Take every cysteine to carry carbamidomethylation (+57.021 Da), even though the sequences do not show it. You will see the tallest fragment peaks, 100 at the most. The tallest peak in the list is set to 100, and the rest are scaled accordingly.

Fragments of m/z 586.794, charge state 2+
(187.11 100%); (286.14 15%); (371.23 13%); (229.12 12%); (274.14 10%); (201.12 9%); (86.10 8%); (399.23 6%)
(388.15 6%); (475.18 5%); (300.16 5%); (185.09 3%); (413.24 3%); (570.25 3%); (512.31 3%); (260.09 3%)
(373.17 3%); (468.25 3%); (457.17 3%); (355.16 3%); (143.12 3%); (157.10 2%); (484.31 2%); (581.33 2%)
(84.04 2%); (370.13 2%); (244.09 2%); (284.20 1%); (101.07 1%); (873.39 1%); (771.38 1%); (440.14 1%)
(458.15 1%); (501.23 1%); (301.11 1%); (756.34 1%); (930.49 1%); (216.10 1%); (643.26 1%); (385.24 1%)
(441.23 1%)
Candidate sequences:
1. VEGILSGDQSPA: almost certain
PTMs: none
Chemical formula: C49H81N13O20
Intensity explained: 87%
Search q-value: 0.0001
Species: Sordaria macrospora
Residues the ladder does not order: V1-E2, S6-Q9, P11-A12
Fragment ions: imm E-H2O = 84.04 | imm L/I = 86.10 | imm Q = 101.07 | int(SP-CO) = 157.10 | int(SP) = 185.09 | y2 = 187.11 | a2 = 201.12 | int(QS) = 216.10 | b2 = 229.12 | int(DQ) = 244.09 | int(SGD) = 260.09 | y3 = 274.14 | int(GIL) = 284.20 | b3 = 286.14 | int(EGI) = 300.16 | int(GDQ) = 301.11 | a4 = 371.23 | int(LSGD) = 373.17 | int(SGDQ) = 388.15 | b4 = 399.23 | int(EGIL) = 413.24 | a5 = 484.31 | b5 = 512.31 | b6-H2O = 581.33

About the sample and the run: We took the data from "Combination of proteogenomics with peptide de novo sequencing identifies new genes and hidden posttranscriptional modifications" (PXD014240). Origin (species): Sordaria macrospora. Recorded for this sample: strain: R19027 (wild type); genotype: wild type; genome: PRJNA391581; material: mycelium; time: 7 days; medium: BMM liquid medium; method: trypsin digestion, pH 8. Cleaved with trypsin.